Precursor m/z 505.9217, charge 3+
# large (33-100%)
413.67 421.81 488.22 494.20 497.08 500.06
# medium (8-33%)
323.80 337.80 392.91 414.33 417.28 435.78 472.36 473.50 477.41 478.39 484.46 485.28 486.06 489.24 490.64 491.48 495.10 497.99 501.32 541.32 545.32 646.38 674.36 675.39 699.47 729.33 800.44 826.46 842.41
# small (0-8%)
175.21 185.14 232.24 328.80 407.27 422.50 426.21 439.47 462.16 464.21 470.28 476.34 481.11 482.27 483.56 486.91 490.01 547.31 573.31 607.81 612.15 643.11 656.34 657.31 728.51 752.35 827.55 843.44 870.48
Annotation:
mz,ion
175.21,y1
232.24,y2
323.80,y6²⁺
337.80,b7²⁺
417.28,y4
421.81,y8²⁺
435.78,b9²⁺
472.36,y9²⁺
477.41,b10-H2O²⁺
500.06,parent-H2O³⁺
541.32,b11-H2O²⁺
545.32,y5
573.31,b6
646.38,y6
656.34,b7-H2O
674.36,b7
675.39,b7 13C
842.41,y8
843.44,y8 13C
870.48,b9
Sequence: QSASQATPVTQGQGR
Assignment confidence: 99%
Alternative assignments: none found
Molecular formula: C60H102N22O24 | Monoisotopic mass: 1514.7437 Da | Mass error: -0.3 ppm | Explained intensity: 42% | Cleavages seen: 7 of 14 | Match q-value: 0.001 | From protein: Synapsin-1 (Syn1, O88935) | Protein positions: 517-531 | Neutral mass: 1514.743 Da

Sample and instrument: The sample analysed here came from Mus musculus. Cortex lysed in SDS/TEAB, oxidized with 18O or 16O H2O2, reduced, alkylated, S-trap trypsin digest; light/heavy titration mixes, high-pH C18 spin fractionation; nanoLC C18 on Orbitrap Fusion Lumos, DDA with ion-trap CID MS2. Sample conditions: strain: C57BL/6; material: brain cortex. Digest: trypsin. Recorded with CID fragmentation (instrument: Orbitrap Fusion Lumos). Low-resolution MS/MS; allow 0.5 m/z on fragment masses.